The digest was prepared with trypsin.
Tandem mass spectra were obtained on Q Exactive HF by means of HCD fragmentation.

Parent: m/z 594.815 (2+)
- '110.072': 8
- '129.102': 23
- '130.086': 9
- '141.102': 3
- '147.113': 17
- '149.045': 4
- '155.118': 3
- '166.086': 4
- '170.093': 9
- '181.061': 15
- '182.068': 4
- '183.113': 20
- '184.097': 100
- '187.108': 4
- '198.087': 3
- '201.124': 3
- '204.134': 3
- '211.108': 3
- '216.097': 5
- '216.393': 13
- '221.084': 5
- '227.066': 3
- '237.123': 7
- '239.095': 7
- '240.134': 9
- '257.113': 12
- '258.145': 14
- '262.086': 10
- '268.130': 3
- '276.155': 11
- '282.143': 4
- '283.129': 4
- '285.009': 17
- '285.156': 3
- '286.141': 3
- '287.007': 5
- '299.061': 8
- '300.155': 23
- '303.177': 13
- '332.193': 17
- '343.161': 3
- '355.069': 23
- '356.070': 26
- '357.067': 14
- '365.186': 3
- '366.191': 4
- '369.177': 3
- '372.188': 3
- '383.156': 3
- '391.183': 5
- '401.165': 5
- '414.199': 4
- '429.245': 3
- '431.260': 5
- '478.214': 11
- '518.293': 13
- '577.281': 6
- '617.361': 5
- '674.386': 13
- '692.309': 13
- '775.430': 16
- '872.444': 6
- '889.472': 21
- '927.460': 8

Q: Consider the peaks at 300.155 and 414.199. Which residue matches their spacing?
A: The step is 114.044; asparagine (N) has residue mass 114.043 and matches it.

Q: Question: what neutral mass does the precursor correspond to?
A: The value is 1187.615 Da, the product of (m/z − 1.00728) and 2.

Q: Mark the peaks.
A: y1 +K 147.11, y3 +GQ 332.19, y4 +V 431.26, y5 +S 518.29, y6 +V 617.36, y7 +G 674.39, y8 +T 775.43, y9 +N 889.47, b2 +AK[+100.0160] 300.16, b3 +N 414.20, y1-H2O 129.10, y1-NH3 130.09, y2-NH3 258.15, y9-NH3 872.44, b2-H2O 282.14, b2-NH3 283.13, int(VGQ) 285.16, int(NTGV) 372.19

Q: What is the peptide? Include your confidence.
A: AK[+100.0160]NTGVSVGQK
Estimated confidence: 0.99

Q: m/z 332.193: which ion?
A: The identity of the m/z 332.193 peak is y3: the last 3 residues (GQK), charge 1+.

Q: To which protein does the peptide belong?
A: Opioid binding protein/cell adhesion molecule-like (Opcml, G5E8G3), residues 229 to 239.

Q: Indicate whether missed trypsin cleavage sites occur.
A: Zero.